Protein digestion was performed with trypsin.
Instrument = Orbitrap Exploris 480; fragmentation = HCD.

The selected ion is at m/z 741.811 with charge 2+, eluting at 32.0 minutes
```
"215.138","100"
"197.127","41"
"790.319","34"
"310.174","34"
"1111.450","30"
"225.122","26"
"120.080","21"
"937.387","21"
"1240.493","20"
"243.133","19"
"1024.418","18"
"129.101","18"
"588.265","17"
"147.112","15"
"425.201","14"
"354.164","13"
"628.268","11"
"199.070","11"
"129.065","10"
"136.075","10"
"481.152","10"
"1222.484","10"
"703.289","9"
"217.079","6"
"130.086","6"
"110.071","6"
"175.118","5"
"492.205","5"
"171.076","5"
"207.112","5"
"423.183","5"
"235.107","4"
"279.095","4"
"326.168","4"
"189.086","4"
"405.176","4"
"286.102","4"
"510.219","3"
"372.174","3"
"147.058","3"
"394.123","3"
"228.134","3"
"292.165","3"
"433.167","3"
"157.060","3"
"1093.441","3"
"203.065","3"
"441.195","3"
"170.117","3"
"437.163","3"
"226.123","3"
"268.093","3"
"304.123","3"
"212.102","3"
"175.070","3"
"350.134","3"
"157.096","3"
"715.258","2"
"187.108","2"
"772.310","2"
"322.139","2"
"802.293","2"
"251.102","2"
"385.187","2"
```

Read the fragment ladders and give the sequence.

The precursor ion (m/z 741.811, charge 2+) has a neutral mass of 1481.607 Da.

Series: y; read from: C-terminus; start: water plus a proton (19.018):
y1 147.112: +128.094 = K
y2 310.174: +163.062 = Y
y3 425.201: +115.027 = D
y4 588.265: +163.064 = Y
y5 703.289: +115.024 = D
y6 790.319: +87.030 = S
y7 937.387: +147.068 = F
y8 1024.418: +87.031 = S
y9 1111.450: +87.032 = S
y10 1240.493: +129.043 = E
How far from the last y ion to MH+? 242.12 = a mass that would fit E + L/I, or K + N

In the b series, reading runs from the N-terminus and begins at a proton (1.007):
b2 243.133: +242.126 = a mass that would fit E + L/I, or K + N
b3 372.174: +129.041 = E

So far the sequence reads <gap 242.126>ESSFSDYDYK, with masses in place of the unread parts.

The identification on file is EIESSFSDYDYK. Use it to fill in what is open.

EI accounts for the 242.126 gap (calc. 242.127).
Its calculated mass is 1481.620 Da, and the precursor gives 1481.607.

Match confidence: high
Matched peaks: {"147.112": "y1", "310.174": "y2", "425.201": "y3", "588.265": "y4", "703.289": "y5", "790.319": "y6", "937.387": "y7", "1024.418": "y8", "1111.450": "y9", "1240.493": "y10", "243.133": "b2", "372.174": "b3", "129.101": "y1-H2O", "130.086": "y1-NH3", "292.165": "y2-H2O", "772.310": "y6-H2O", "1093.441": "y9-H2O", "1222.484": "y10-H2O", "225.122": "b2-H2O", "354.164": "b3-H2O", "441.195": "b4-H2O", "215.138": "a2", "157.060": "internal-SS-H2O", "175.070": "internal-SS", "189.086": "internal-ES-CO", "199.070": "internal-ES-H2O", "203.065": "internal-SD", "207.112": "internal-SF-CO", "217.079": "internal-ES", "235.107": "internal-SF", "251.102": "internal-DY-CO", "279.095": "internal-DY", "322.139": "internal-SSF", "350.134": "internal-FSD", "394.123": "internal-DYD", "437.163": "internal-SFSD", "481.152": "internal-SDYD", "120.080": "immonium F", "136.075": "immonium Y", "226.123": "b2-H2O 13C"}